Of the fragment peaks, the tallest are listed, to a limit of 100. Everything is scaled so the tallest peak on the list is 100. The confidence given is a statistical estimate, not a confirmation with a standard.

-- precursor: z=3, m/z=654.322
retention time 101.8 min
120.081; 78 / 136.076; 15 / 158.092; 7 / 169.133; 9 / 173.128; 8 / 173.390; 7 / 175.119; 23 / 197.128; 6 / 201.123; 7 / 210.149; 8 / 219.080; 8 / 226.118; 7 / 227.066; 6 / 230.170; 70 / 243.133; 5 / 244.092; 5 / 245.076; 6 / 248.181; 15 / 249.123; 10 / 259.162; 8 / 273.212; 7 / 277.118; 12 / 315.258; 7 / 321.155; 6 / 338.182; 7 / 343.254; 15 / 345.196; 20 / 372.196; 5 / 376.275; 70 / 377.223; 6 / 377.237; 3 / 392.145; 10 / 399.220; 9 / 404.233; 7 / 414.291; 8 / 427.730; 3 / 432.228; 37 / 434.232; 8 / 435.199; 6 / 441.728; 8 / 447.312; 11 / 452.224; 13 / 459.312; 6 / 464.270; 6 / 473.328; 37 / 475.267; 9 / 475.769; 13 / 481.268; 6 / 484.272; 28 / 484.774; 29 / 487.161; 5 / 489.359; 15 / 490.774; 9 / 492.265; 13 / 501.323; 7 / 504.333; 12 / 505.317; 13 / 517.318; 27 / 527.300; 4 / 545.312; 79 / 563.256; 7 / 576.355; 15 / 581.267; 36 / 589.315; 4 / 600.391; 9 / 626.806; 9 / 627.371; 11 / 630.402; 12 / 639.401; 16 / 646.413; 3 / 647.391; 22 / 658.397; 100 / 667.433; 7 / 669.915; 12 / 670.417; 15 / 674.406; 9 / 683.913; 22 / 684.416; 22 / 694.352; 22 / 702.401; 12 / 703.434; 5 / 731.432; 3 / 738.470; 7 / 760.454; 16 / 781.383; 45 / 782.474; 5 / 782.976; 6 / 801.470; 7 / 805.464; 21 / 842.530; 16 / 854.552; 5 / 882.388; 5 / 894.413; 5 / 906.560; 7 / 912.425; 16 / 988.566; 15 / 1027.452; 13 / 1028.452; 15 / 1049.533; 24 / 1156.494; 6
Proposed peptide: [TMT6plex]-DSIIFEDMSLENYR
Probability correct: 99%
Lower-ranked matches: none
Mods: a TMT 6/10/11-plex tag on the N-terminus | Monoisotopic mass: 1959.9451 Da | Backbone bonds with an ion: 13 of 13 | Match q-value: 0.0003 | Residues the ladder does not order: none
Peak annotations: y1 = 175.119; y2 = 338.182; y3 = 452.224; y4 = 581.267; y5 = 694.352; y6 = 781.383; y7 = 912.425; y8 = 1027.452; y9 = 1156.494; b1 = 345.196; b2 = 432.228; b3 = 545.312; b4 = 658.397; b5 = 805.464; b7 = 1049.533; y1-NH3 = 158.092; y2-NH3 = 321.155; y3-NH3 = 435.199; y4-H2O = 563.256; y7-H2O = 894.413; b3-H2O = 527.300; a2 = 404.233; a3 = 517.318; a4 = 630.402; internal SI-CO = 173.128; internal SI = 201.123; internal MS = 219.080; internal ED-H2O = 227.066; internal LE = 243.133; internal EN = 244.092; internal ED = 245.076; internal FE-CO = 249.123; internal FE = 277.118; internal FED = 392.145; immonium F = 120.081; immonium Y = 136.076; cleaved tag = 230.170; y8 M+1 = 1028.452

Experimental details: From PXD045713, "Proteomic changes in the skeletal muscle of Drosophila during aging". Sample source (organism): Drosophila melanogaster. Sample details: run type: fraction series; strain: w1118; material: thorax (skeletal muscle), male; mixed conditions: age 1 week and 8 weeks; fraction: 10. Proteolytic enzyme: trypsin. Instrument and fragmentation method: Orbitrap Fusion, HCD.